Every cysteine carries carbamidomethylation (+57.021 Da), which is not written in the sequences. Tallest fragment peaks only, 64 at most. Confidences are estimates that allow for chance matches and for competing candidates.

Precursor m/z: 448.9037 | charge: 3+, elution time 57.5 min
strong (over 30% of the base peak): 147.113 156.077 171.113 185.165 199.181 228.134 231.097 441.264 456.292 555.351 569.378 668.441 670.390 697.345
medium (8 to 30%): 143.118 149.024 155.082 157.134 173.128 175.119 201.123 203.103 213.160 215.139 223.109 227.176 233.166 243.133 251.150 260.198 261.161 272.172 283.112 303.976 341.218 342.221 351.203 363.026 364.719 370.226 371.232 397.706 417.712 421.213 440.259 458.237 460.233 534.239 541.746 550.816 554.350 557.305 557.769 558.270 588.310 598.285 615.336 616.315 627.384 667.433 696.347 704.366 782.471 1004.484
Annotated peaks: y1 (147.113); a2 (185.165); b2 (213.160); y2 (260.198); b3 (341.218); y3-H2O (371.232); y6 2+ (421.213); y8-H2O 2+ (557.769); y8-H2O 2+ M+1 (558.270); y9 2+ (616.315); y5 (704.366); y7 (1004.484)
Candidate sequences:
1) IVQYHWEELK (0.99)
Mods: none
Calculated mass: 1343.6874 Da
Share of listed intensity explained: 16%
Cleavages seen: 7 of 9
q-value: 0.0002
Organism: Bos taurus
Measured neutral mass: 1343.689 Da

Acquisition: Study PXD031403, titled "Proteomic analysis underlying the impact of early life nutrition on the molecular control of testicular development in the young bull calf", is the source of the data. The sample is from Bos taurus. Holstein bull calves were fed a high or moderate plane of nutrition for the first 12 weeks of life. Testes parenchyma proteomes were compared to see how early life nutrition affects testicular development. The sample: material: testes parenchyma. The sample was digested using trypsin. How were the spectra acquired? On Q Exactive, using HCD.